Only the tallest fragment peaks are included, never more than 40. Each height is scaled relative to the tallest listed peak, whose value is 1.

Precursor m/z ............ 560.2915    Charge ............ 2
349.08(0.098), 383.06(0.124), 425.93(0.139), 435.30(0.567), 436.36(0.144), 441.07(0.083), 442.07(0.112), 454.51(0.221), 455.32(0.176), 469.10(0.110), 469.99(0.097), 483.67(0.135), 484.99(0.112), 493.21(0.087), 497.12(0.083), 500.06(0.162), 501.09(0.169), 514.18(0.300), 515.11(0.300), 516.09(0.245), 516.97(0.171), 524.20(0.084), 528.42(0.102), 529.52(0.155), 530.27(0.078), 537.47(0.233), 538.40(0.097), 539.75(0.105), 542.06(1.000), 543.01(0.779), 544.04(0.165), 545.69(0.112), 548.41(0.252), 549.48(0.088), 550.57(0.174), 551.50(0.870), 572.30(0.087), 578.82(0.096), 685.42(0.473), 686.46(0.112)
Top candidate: unknown
Observed mass: 1118.568 Da

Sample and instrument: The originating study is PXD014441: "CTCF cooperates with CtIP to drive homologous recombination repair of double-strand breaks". Sample source (organism): Homo sapiens. Sample details: strain: HEK293T; material: cells; genotype: transient expression of SFB-tagged CTCF; treatment: untreated; dose: 0 Gy; extract: SFB tandem affinity pull-down (streptavidin, S-protein), in-gel trypsin digest. enzyme=trypsin. Recorded with CID fragmentation (instrument: Orbitrap Fusion Lumos). Expect fragment mass errors of up to 0.5 m/z.